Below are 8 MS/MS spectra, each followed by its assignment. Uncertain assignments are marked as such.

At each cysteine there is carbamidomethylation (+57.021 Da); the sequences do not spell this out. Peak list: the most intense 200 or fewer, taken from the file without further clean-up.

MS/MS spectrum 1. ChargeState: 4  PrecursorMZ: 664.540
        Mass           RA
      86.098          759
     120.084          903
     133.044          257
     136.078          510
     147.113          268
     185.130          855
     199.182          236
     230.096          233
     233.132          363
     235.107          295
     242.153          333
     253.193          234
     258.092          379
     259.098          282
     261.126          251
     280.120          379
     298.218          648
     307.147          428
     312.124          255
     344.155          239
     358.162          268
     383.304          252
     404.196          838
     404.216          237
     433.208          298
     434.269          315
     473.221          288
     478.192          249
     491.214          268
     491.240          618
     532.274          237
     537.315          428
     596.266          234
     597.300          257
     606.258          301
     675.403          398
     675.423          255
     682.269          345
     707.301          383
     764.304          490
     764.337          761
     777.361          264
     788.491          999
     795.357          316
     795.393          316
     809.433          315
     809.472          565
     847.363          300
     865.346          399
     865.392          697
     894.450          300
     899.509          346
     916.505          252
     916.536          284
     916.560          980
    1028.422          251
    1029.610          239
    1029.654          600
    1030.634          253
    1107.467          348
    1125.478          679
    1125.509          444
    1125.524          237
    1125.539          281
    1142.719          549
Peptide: YAQDFGLVEEACFPYTGTDSPCK
Confidence: confident
Runners-up: -
Mods: only the fixed ones; Chemical formula: C117H167N27O40S2; Precursor neutral mass: 2654.131 Da
Annotation: immonium L/I = 86.098, immonium F = 120.084, immonium C(cam) = 133.044, immonium Y = 136.078, y1 = 147.113, b2 = 235.107, y2 = 307.147, int VEE = 358.162, y3 = 404.196, int DFGL = 433.208, y4-H2O = 473.221, b4 = 478.192, y5 = 606.258, b6 = 682.269, y6 = 707.301, y7 = 764.337, b7-H2O = 777.361, b7 = 795.357, y8-H2O = 847.363, b8 = 894.450, y9 = 1028.422, y10-H2O = 1107.467, y10 = 1125.478

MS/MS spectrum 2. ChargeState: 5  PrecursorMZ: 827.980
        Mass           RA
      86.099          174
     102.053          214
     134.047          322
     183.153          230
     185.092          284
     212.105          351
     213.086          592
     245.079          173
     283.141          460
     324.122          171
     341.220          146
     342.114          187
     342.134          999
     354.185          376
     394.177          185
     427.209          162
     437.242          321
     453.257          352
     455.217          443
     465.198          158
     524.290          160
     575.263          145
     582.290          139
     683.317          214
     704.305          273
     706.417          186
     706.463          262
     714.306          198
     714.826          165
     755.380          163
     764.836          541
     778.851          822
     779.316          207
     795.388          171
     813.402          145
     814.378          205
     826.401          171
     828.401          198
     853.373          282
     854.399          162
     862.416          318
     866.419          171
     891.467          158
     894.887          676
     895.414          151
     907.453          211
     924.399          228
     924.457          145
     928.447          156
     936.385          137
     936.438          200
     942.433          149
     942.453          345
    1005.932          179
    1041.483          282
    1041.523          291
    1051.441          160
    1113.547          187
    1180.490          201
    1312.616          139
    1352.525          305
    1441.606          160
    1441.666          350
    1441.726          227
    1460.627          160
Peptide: LGLGIDEDEVAAEEPNAAVPDEIPPLEGDEDASRMEEVD
Confidence: fairly confident
Runners-up: -
Mods: none; Chemical formula: C173H271N43O72S; Precursor neutral mass: 4134.864 Da
Annotation: immonium L/I = 86.099, y1 = 134.047, b4 = 341.220, b8-H2O = 795.388, b8 = 813.402, y16++ = 894.887, b9 = 942.433, b10 = 1041.523, y9 = 1051.441, y10 = 1180.490, b13 = 1312.616, y12 = 1352.525, b14 = 1441.666

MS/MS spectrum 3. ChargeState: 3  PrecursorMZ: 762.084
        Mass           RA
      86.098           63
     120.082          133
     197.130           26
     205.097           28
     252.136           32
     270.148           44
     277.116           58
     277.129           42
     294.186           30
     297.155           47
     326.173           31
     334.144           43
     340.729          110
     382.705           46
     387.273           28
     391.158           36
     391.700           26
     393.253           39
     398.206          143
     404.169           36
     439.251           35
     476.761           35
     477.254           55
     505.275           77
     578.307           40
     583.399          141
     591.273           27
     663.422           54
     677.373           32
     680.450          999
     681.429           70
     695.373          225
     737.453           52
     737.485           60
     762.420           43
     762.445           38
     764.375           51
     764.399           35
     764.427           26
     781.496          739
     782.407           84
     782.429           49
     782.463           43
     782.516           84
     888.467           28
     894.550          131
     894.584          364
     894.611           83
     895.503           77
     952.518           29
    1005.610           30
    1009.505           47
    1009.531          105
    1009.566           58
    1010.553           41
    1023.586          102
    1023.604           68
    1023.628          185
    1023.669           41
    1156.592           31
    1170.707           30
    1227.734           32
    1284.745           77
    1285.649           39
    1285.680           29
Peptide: EPVLAAENKGTFVYILLIFM(+15.99)
Confidence: tentative
Runners-up: -
Precursor neutral mass: 2283.230 Da
Annotation: immonium L/I = 86.098, immonium F = 120.082, b3 = 326.173, b4 = 439.251, b9++ = 476.761, b10++ = 505.275, b9 = 952.518, b10 = 1009.531

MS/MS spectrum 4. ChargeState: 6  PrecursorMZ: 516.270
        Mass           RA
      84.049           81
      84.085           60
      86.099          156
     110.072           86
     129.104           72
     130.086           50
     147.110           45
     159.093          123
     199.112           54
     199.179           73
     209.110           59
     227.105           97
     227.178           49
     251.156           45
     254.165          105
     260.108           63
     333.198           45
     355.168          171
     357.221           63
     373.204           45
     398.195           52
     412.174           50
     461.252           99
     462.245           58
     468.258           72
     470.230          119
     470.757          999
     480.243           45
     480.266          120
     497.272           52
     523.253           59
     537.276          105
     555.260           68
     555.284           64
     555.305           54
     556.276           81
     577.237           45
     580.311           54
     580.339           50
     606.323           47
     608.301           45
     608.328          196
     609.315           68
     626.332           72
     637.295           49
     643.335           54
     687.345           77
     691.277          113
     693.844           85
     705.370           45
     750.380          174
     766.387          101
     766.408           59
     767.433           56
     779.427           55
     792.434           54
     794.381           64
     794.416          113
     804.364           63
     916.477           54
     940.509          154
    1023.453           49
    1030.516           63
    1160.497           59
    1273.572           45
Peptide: IPEQSVLLLHACAHNPTGVDPRPEQWK
Confidence: fairly confident
Runners-up: -
Mods: only the fixed ones; Chemical formula: C137H214N40O40S; Precursor neutral mass: 3091.576 Da
Annotation: immonium L/I = 86.099, immonium H = 110.072, y1-H2O = 129.104, y1-NH3 = 130.086, y1 = 147.110, immonium W = 159.093, y2 = 333.198, y3 = 461.252, y7-NH3++ = 462.245, b4 = 468.258, int PTGVD = 470.230, y7++ = 470.757, b5-H2O = 537.276, b5 = 555.284, y10++ = 606.323, y5 = 687.345, y12++ = 705.370, b7 = 767.433, y7 = 940.509

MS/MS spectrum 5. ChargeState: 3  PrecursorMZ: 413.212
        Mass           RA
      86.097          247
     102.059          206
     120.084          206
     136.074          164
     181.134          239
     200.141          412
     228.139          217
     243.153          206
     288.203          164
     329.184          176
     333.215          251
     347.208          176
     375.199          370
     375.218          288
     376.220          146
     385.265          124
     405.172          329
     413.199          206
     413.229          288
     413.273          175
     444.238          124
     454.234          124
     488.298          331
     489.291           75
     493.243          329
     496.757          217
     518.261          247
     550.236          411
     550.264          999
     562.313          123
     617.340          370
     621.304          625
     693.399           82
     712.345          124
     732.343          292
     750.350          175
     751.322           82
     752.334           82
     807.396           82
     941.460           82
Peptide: NLFIEAGCSVK
Confidence: confident
Runners-up: -
Mods: only the fixed ones; Chemical formula: C54H88N14O17S; Precursor neutral mass: 1236.614 Da
Annotation: immonium L/I = 86.097, immonium F = 120.084, a2 = 200.141, b2 = 228.139, y3 = 333.215, a3 = 347.208, b3 = 375.199, b4 = 488.298, y4 = 493.243, y9-H2O++ = 496.757, y5 = 550.264, b5 = 617.340, y6 = 621.304, y7-H2O = 732.343, y7 = 750.350

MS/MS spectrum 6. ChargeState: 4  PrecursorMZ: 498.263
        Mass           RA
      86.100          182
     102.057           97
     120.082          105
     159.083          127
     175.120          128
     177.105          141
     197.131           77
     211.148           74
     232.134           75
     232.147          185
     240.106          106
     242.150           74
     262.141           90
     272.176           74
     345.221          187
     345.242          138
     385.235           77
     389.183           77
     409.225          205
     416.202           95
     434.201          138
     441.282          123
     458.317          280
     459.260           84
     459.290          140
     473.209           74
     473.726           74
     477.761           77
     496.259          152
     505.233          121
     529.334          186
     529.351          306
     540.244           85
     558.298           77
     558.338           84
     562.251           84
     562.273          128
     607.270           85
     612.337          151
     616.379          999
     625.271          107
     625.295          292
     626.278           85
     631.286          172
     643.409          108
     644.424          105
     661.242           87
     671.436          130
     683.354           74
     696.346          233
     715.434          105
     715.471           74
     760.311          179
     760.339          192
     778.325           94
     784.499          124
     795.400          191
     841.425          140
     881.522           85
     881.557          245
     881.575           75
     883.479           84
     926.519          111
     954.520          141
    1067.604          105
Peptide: ASGDSARPVLLQVAESAYR
Confidence: fairly confident
Runners-up: -
Mods: none; Chemical formula: C85H140N26O29; Precursor neutral mass: 1989.023 Da
Annotation: immonium L/I = 86.100, immonium E = 102.057, y1 = 175.120, y3 = 409.225, b10++ = 477.761, y4 = 496.259, y5 = 625.295, y6 = 696.346, y7 = 795.400, b9 = 841.425, a10 = 926.519, b10 = 954.520, b11 = 1067.604

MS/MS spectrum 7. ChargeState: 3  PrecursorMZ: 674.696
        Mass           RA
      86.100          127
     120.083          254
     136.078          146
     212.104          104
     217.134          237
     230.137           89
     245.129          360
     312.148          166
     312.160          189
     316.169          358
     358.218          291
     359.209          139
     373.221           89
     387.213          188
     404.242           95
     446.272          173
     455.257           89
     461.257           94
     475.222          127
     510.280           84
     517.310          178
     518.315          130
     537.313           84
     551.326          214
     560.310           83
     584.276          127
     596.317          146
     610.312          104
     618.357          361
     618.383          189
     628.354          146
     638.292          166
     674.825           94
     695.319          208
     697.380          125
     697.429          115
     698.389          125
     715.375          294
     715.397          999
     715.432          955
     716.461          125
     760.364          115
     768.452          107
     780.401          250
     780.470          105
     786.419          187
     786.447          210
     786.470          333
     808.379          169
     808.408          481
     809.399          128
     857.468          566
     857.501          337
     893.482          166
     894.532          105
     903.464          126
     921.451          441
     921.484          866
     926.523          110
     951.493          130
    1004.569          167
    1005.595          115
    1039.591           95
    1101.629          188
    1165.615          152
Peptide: LPVDYYGIPFAAPTALASR
Confidence: confident
Runners-up: -
Mods: none; Chemical formula: C96H144N22O26; Precursor neutral mass: 2021.066 Da
Annotation: immonium F = 120.083, immonium Y = 136.078, y2-NH3 = 245.129, y4 = 446.272, int PVDY = 475.222, y5 = 517.310, y6 = 618.357, y7-NH3 = 698.389, y7 = 715.397, y8 = 786.447, b7 = 808.379, y9 = 857.468, a8 = 893.482, b8-H2O = 903.464, b8 = 921.484, y10 = 1004.569, b10 = 1165.615

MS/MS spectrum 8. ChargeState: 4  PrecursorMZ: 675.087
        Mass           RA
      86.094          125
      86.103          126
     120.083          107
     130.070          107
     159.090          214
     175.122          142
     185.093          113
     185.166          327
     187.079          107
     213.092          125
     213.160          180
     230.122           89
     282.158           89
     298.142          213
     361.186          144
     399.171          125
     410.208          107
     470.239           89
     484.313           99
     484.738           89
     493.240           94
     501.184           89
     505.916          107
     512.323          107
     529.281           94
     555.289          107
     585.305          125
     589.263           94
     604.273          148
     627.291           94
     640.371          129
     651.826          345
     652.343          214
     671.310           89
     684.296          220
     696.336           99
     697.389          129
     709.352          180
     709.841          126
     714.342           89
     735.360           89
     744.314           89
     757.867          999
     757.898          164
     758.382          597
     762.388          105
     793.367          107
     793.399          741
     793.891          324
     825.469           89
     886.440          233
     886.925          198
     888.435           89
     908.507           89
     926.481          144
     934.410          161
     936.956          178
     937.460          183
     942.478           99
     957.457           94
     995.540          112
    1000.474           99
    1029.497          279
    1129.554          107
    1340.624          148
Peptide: LVEGLQGQTWAPDWVEELREADR
Confidence: confident
Runners-up: -
Mods: none; Chemical formula: C119H181N33O39; Precursor neutral mass: 2696.319 Da
Annotation: immonium L/I = 86.094, immonium W = 159.090, y1 = 175.122, a2 = 185.166, b2 = 213.160, y3 = 361.186, int PDW = 399.171, b6 = 640.371, y10++ = 651.826, b7 = 697.389, y11++ = 709.352, y12++ = 757.867, y13++ = 793.399, b8 = 825.469, y14++ = 886.440, b9-H2O = 908.507, b9 = 926.481, y15++ = 936.956, y15++ isotope = 937.460, y8-NH3 = 1000.474, y17++ = 1029.497

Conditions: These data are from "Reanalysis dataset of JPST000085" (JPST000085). Sample from Homo sapiens. The proteins underwent trypsin digestion. What were the spectra measured on? TripleTOF 5600.